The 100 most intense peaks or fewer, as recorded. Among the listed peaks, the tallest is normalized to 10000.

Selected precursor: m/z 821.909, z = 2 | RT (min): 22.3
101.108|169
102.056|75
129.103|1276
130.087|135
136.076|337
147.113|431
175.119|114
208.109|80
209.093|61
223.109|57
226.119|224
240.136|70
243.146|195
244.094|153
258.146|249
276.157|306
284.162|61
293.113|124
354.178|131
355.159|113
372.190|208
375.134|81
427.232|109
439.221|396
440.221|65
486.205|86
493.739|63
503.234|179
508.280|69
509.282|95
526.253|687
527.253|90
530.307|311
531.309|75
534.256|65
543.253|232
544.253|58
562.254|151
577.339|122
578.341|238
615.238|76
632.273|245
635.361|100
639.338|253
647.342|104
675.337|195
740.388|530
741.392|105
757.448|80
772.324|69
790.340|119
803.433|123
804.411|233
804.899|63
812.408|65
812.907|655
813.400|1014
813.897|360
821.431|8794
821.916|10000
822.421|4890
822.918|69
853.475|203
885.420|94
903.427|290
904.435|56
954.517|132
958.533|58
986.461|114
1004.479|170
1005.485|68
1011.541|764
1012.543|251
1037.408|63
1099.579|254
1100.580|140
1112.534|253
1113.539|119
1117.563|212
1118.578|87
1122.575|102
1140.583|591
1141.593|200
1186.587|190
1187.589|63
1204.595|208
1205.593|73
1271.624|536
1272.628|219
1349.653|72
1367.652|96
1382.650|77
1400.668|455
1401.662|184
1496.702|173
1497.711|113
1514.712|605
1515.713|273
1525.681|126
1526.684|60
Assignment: KNEMEGTITLSYEK
How sure: almost certain
Next best: none close
Modifications: none; Molecular formula: C70H115N17O26S; Calculated mass: 1641.7920 Da; Share of listed intensity explained: 36%; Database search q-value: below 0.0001; Taxon: Nitratidesulfovibrio vulgaris; Order not shown by the fragments: none
Assignments:
* 101.108 = a1
* 102.056 = imm E
* 129.103 = y1-H2O
* 130.087 = y1-NH3
* 136.076 = imm Y
* 147.113 = y1
* 226.119 = b2-NH3
* 243.146 = b2
* 244.094 = int. NE
* 258.146 = y2-H2O
* 276.157 = y2
* 293.113 = int. YE
* 354.178 = b3-H2O
* 355.159 = b3-NH3
* 372.190 = b3
* 375.134 = int. NEM
* 439.221 = y3
* 440.221 = y3 isotope
* 486.205 = b4-NH3
* 493.739 = b9-H2O(2+)
* 503.234 = b4
* 526.253 = y4
* 527.253 = y4 isotope
* 632.273 = b5
* 639.338 = y5
* 740.388 = y6
* 741.392 = y6 isotope
* 790.340 = b7
* 812.907 = precursor-H2O(2+)
* 813.400 = precursor-NH3(2+)
* 813.897 = precursor-NH3(2+) isotope
* 853.475 = y7
* 885.420 = b8-H2O
* 903.427 = b8
* 904.435 = b8 isotope
* 954.517 = y8
* 986.461 = b9-H2O
* 1004.479 = b9
* 1005.485 = b9 isotope
* 1011.541 = y9
* 1012.543 = y9 isotope
* 1117.563 = b10
* 1122.575 = y10-H2O
* 1140.583 = y10
* 1141.593 = y10 isotope
* 1186.587 = b11-H2O
* 1187.589 = b11-H2O isotope
* 1204.595 = b11
* 1205.593 = b11 isotope
* 1271.624 = y11
* 1272.628 = y11 isotope
* 1349.653 = b12-H2O
* 1367.652 = b12
* 1382.650 = y12-H2O
* 1400.668 = y12
* 1401.662 = y12 isotope
* 1496.702 = b13
* 1497.711 = b13 isotope
* 1514.712 = y13
* 1515.713 = y13 isotope

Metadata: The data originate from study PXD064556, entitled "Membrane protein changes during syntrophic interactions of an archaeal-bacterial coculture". The study's record names Nitratidesulfovibrio vulgaris str. Hildenborough and Methanococcus maripaludis S2. The protease here was trypsin. Instrument and fragmentation method: Orbitrap Exploris 480, HCD.